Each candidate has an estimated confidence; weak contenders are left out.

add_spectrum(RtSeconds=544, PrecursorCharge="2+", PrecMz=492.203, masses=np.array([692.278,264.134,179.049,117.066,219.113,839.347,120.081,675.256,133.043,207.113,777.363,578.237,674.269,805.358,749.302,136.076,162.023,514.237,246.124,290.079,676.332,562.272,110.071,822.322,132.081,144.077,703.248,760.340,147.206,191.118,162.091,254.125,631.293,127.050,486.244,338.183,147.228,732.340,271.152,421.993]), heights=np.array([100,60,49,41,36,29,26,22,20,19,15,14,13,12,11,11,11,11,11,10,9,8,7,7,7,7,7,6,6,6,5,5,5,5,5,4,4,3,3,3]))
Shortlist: {"[+57.0215]-SFNRNEC[+57.0215]": "85%", "something else": "15%"}
Calculated monoisotopic mass: 982.3927 Da; Share of listed intensity explained: 70%; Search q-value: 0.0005; Neutral mass: 982.391 Da
Annotated peaks: 117.07 = a1, 120.08 = Imm-F, 133.04 = Imm-C(cam), 179.05 = y1, 264.13 = a2, 271.15 = internal NR, 290.08 = y2-H2O, 514.24 = internal NRNE, 562.27 = b4, 578.24 = y4, 674.27 = y5-H2O, 675.26 = y5-NH3, 692.28 = y5, 777.36 = a6, 805.36 = b6, 822.32 = y6-NH3, 839.35 = y6

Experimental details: Peptides were generated by digestion with trypsin. Fragmentation was carried out by HCD, with Orbitrap Fusion Lumos as the instrument.